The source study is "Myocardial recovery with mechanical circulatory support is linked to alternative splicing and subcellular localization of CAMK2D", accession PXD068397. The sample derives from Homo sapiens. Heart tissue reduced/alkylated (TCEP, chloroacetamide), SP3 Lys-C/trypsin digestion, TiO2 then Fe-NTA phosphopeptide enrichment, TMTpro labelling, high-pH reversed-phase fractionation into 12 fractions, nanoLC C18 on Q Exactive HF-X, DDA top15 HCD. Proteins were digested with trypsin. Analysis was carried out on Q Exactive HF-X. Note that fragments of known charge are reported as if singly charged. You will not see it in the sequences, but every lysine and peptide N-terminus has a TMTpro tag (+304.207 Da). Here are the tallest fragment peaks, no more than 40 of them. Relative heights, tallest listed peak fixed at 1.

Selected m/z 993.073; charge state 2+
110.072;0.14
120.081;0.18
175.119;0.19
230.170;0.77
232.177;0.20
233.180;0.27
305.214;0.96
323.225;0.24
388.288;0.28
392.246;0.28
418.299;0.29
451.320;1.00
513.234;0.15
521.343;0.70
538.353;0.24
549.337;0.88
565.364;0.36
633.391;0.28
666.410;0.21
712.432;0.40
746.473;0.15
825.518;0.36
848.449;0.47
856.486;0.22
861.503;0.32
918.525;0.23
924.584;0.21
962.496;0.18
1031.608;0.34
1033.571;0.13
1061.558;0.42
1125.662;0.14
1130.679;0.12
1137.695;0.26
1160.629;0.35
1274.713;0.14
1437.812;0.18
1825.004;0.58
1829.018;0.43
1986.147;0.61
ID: PFPSDGGVVLFNK (99%)
Theoretical neutral mass: 1984.1279 Da
Bonds covered: 8 of 12
Species: Homo sapiens
Neutral mass: 1984.131 Da
Residues the ladder does not order: P1-F2, P3-D5
Fragment ions:
| m/z | ion |
|---|---|
| 120.081 | immonium F |
| 305.214 | tag ion |
| 451.320 | y1 |
| 513.234 | PSDGGV internal |
| 521.343 | a2 |
| 549.337 | b2 |
| 565.364 | y2 |
| 712.432 | y3 |
| 825.518 | y4 |
| 848.449 | b5 |
| 924.584 | y5 |
| 962.496 | b7 |
| 1033.571 | a8 |
| 1061.558 | b8 |
| 1137.695 | y8 |
| 1160.629 | b9 |